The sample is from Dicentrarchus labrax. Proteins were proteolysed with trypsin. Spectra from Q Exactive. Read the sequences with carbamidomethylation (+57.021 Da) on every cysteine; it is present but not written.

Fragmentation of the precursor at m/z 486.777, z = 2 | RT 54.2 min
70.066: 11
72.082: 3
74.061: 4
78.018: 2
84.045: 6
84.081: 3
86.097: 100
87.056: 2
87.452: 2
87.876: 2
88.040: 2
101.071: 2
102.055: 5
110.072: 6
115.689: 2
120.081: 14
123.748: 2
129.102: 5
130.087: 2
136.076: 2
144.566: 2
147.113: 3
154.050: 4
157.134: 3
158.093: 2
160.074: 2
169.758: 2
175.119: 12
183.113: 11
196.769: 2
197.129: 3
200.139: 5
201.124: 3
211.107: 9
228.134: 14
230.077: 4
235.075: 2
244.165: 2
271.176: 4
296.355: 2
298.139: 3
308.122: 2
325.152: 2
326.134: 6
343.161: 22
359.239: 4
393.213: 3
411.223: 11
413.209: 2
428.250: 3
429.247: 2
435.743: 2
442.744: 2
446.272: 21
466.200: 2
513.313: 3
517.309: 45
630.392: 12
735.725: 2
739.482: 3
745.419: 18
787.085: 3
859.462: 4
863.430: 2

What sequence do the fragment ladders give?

In neutral form, the 2+ precursor at m/z 486.777 has a mass of 971.539 Da.

We read the y series from the C-terminus, starting from water plus a proton (19.018):
y1 175.119: +156.101 = R
y3 359.239: +184.120 = a mass that would fit A + L/I
y4 446.272: +87.033 = S
y5 517.309: +71.037 = A
y6 630.392: +113.083 = L/I
y7 745.419: +115.027 = D
y8 859.462: +114.043 = N
Remainder from the last y ion to MH+: 113.08 = L/I

b ions: N-terminus first, starting mass one proton (1.007):
b2 228.134: +227.127 = a mass that would fit A + R, or L/I + N, or Q + V
b3 343.161: +115.027 = D

These steps get as far as LNDLAS<184.120>R, leaving the gaps open. Mass does not tell L from I, so L stands for either.

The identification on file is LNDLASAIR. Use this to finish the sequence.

- AI: calculated 184.121, observed 184.120
Peptide mass: 971.540 Da (calculated).

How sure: near certain, 99%
Peak assignments:
- y1 +R, 175.119
- y3 +AI, 359.239
- y4 +S, 446.272
- y5 +A, 517.309
- y6 +L, 630.392
- y7 +D, 745.419
- y8 +N, 859.462
- b2 +LN, 228.134
- b3 +D, 343.161
- y1-NH3, 158.093
- y2-NH3, 271.176
- y4-NH3, 429.247
- b2-NH3, 211.107
- b3-H2O, 325.152
- b3-NH3, 326.134
- a2, 200.139
- internal-ND, 230.077
- L/I immonium, 86.097
- N immonium, 87.056
- D immonium, 88.040